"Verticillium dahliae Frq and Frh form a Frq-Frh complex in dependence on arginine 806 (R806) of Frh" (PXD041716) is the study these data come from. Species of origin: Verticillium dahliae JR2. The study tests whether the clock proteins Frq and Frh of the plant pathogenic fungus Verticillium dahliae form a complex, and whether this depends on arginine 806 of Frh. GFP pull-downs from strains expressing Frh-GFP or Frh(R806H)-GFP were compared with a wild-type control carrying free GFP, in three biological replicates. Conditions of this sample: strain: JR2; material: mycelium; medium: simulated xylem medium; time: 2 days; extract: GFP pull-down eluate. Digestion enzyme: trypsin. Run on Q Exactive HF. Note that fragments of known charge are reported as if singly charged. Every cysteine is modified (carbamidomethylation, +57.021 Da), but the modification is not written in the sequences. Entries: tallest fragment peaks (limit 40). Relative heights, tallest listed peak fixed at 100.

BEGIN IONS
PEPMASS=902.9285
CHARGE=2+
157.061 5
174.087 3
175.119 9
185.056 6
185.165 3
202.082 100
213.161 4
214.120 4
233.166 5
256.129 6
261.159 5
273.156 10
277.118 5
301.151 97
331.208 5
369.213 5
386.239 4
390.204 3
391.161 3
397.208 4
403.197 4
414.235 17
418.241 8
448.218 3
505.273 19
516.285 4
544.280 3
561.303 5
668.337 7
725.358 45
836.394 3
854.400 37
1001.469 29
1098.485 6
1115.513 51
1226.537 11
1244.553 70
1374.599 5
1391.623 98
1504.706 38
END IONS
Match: SNVLFENFEGYSSGVR
Estimated confidence: confident
Monoisotopic mass: 1803.8428 Da
Precursor mass error: -0.2 ppm
Explained intensity: 96%
Bonds covered: 13 of 15
Neutral mass: 1803.842 Da
Termini: one end was not made by the enzyme
Order taken from the database: S1-N2, G14-V15
Assigned peaks:
174.087 a2
175.119 y1
185.056 b2-NH3
185.165 VL-CO internal
202.082 b2
213.161 VL internal
214.120 NV internal
233.166 LF-CO internal
261.159 LF internal
273.156 a3
277.118 FE internal
301.151 b3
331.208 y3
386.239 a4
390.204 LFE internal
391.161 FEN internal
397.208 b4-NH3
414.235 b4
418.241 y4
505.273 y5
544.280 b5-NH3
561.303 b5
668.337 y6
725.358 y7
836.394 y8-H2O
854.400 y8
1001.469 y9
1098.485 y10-NH3
1115.513 y10
1226.537 y11-H2O
1244.553 y11
1374.599 y12-NH3
1391.623 y12
1504.706 y13